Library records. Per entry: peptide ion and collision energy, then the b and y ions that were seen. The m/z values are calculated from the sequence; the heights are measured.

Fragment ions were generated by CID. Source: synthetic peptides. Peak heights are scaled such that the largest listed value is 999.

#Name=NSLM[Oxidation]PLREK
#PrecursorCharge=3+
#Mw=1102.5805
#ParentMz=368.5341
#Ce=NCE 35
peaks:
138.581(1) "y2^2"
147.113(28) "y1"
202.082(239) "b2"
216.632(10) "y3^2"
273.174(6) "y4^2"
276.155(14) "y2"
315.166(50) "b3"
321.700(253) "y5^2"
395.218(537) "y6^2"
414.723(13) "b7^2"
432.257(11) "y3"
451.760(999) "y7^2"
462.202(16) "b4"
479.245(81) "b8^2"
495.276(704) "y8^2"
545.341(5) "y4"
559.254(1) "b5"
642.393(44) "y5"
672.339(1) "b6"
789.429(1) "y6"
828.440(1) "b7"
//

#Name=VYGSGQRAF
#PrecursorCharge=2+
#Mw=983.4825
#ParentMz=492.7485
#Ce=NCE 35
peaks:
166.086(32) "y1"
237.123(18) "y2"
263.139(268) "b2"
289.656(4) "y5^2"
320.160(61) "b3"
333.172(1) "y6^2"
361.683(36) "y7^2"
374.690(8) "b7^2"
393.224(40) "y3"
407.193(42) "b4"
410.209(113) "b8^2"
443.214(171) "y8^2"
464.214(15) "b5"
521.283(30) "y4"
578.305(126) "y5"
592.273(12) "b6"
665.337(86) "y6"
722.358(999) "y7"
748.374(29) "b7"
819.411(65) "b8"
885.421(39) "y8"
//

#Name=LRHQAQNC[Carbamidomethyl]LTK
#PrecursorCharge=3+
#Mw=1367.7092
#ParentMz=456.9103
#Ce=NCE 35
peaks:
147.113(183) "y1"
181.126(19) "y3^2"
204.129(72) "b3^2"
248.160(207) "y2"
261.141(35) "y4^2"
268.159(836) "b4^2"
270.192(345) "b2"
303.677(999) "b5^2"
318.163(65) "y5^2"
361.245(47) "y3"
367.706(648) "b6^2"
382.192(92) "y6^2"
407.251(982) "b3"
417.711(237) "y7^2"
424.728(186) "b7^2"
481.740(209) "y8^2"
504.743(711) "b8^2"
521.275(398) "y4"
535.310(318) "b4"
550.269(238) "y9^2"
561.285(564) "b9^2"
606.347(346) "b5"
611.809(764) "b10^2"
628.320(148) "y10^2"
635.318(986) "y5"
734.406(73) "b6"
763.377(641) "y6"
834.414(331) "y7"
848.449(34) "b7"
962.472(20) "y8"
1121.563(10) "b9"
//

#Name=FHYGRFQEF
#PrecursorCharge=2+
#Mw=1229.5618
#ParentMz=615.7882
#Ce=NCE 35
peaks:
253.113(4) "b4^2"
285.135(654) "b2"
295.129(10) "y2"
331.164(1) "b5^2"
392.193(25) "y6^2"
423.187(12) "y3"
448.198(246) "b3"
468.727(127) "b7^2"
473.725(8) "y7^2"
505.219(12) "b4"
533.249(496) "b8^2"
542.254(355) "y8^2"
570.256(30) "y4"
661.320(49) "b5"
726.357(13) "y5"
783.378(290) "y6"
808.389(30) "b6"
936.448(91) "b7"
946.442(999) "y7"
1065.490(27) "b8"
1083.501(4) "y8"
//

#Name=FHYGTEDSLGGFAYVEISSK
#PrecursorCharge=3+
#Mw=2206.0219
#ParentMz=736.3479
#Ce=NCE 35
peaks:
234.145(62) "y2"
285.135(27) "b2"
321.177(230) "y3"
331.690(4) "y6^2"
413.221(37) "y7^2"
425.672(4) "b7^2"
434.261(192) "y4"
448.740(32) "y8^2"
469.188(31) "b8^2"
505.219(3) "b4"
522.274(104) "y9^2"
525.730(186) "b9^2"
550.785(71) "y10^2"
554.241(142) "b10^2"
563.304(379) "y5"
579.295(122) "y11^2"
582.751(122) "b11^2"
606.267(14) "b5"
635.838(78) "y12^2"
656.286(611) "b12^2"
662.372(555) "y6"
679.354(37) "y13^2"
691.804(807) "b13^2"
773.336(415) "b14^2"
801.388(18) "y15^2"
822.870(279) "b15^2"
825.435(999) "y7"
850.337(72) "b7"
880.423(4) "y17^2"
887.391(484) "b16^2"
896.472(744) "y8"
937.369(82) "b8"
943.933(551) "b17^2"
961.955(51) "y18^2"
987.449(557) "b18^2"
1043.541(153) "y9"
1050.453(167) "b9"
1100.562(191) "y10"
1107.474(83) "b10"
1157.584(319) "y11"
1164.496(96) "b11"
1270.668(8) "y12"
1311.564(24) "b12"
1357.700(3) "y13"
1382.601(20) "b13"
1545.664(3) "b14"
1644.733(1) "b15"
//

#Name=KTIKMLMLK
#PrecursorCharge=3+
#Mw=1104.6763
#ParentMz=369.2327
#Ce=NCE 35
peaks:
147.113(111) "y1"
172.121(96) "b3^2"
196.122(7) "y3^2"
230.150(15) "b2"
236.168(9) "b4^2"
252.664(52) "y4^2"
260.197(70) "y2"
301.688(32) "b5^2"
318.185(226) "y5^2"
343.234(77) "b3"
358.230(440) "b6^2"
382.232(68) "y6^2"
391.237(244) "y3"
423.751(9) "b7^2"
438.774(162) "y7^2"
471.329(179) "b4"
480.293(204) "b8^2"
489.298(999) "y8^2"
504.321(302) "y4"
602.369(14) "b5"
635.362(114) "y5"
715.453(10) "b6"
763.457(58) "y6"
846.494(5) "b7"
876.541(2) "y7"
//

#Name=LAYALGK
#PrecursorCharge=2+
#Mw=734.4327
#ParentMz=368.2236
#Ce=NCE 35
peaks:
147.113(5) "y1"
185.128(435) "b2"
204.134(26) "y2"
276.163(38) "y5^2"
311.682(2) "y6^2"
317.218(39) "y3"
348.192(39) "b3"
388.255(96) "y4"
419.229(21) "b4"
532.313(17) "b5"
551.319(999) "y5"
589.334(7) "b6"
622.356(215) "y6"
//

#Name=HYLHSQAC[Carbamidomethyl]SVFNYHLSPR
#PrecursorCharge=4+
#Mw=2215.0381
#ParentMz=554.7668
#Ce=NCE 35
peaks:
175.119(63) "y1"
180.106(5) "y3^2"
184.429(6) "b4^3"
213.440(24) "b5^3"
256.126(22) "b6^3"
258.142(50) "y6^3"
272.172(294) "y2"
276.140(117) "b4^2"
296.156(48) "y7^3"
301.130(214) "b2"
305.177(345) "y5^2"
319.656(175) "b5^2"
333.148(2) "b8^3"
345.179(37) "y8^3"
359.204(530) "y3"
362.159(17) "b9^3"
378.201(62) "y9^3"
383.685(451) "b6^2"
386.709(237) "y6^2"
395.182(42) "b10^3"
407.212(49) "y10^3"
414.214(126) "b3"
419.204(485) "b7^2"
443.730(82) "y7^2"
444.205(67) "b11^3"
460.556(81) "y11^3"
472.288(924) "y4"
482.219(157) "b12^3"
484.235(119) "y12^3"
499.219(248) "b8^2"
517.264(472) "y8^2"
542.735(265) "b9^2"
555.932(16) "y14^3"
566.799(321) "y9^2"
582.260(341) "b14^3"
592.269(189) "b10^2"
601.618(205) "y15^3"
609.347(518) "y5"
610.315(787) "y10^2"
619.955(274) "b15^3"
638.305(98) "b5"
639.313(347) "y16^3"
648.965(118) "b16^3"
665.803(155) "b11^2"
681.316(129) "b17^3"
690.330(739) "y11^2"
693.667(475) "y17^3"
722.825(695) "b12^2"
725.848(999) "y12^2"
766.363(77) "b6"
772.410(213) "y6"
789.878(182) "y13^2"
804.357(326) "b13^2"
833.394(156) "y14^2"
837.400(72) "b7"
872.886(20) "b14^2"
886.453(156) "y7"
901.923(7) "y15^2"
972.944(13) "b16^2"
997.431(25) "b8"
1021.471(28) "b17^2"
1033.521(135) "y8"
1084.463(15) "b9"
1132.590(15) "y9"
1183.531(11) "b10"
1219.622(7) "y10"
1330.600(2) "b11"
1450.690(5) "y12"
//

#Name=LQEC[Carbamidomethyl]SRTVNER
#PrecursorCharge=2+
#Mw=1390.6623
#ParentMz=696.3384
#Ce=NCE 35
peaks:
242.150(126) "b2"
304.162(72) "y2"
371.193(62) "b3"
418.204(200) "y3"
431.230(77) "y7^2"
438.206(4) "b7^2"
487.740(22) "b8^2"
511.246(999) "y8^2"
517.273(170) "y4"
531.223(17) "b4"
544.761(38) "b9^2"
575.767(172) "y9^2"
609.283(57) "b10^2"
618.255(433) "b5"
618.321(433) "y5"
639.796(138) "y10^2"
774.356(244) "b6"
774.422(244) "y6"
861.454(35) "y7"
875.404(72) "b7"
974.472(230) "b8"
1021.484(9) "y8"
1088.515(224) "b9"
1150.527(24) "y9"
1217.558(952) "b10"
//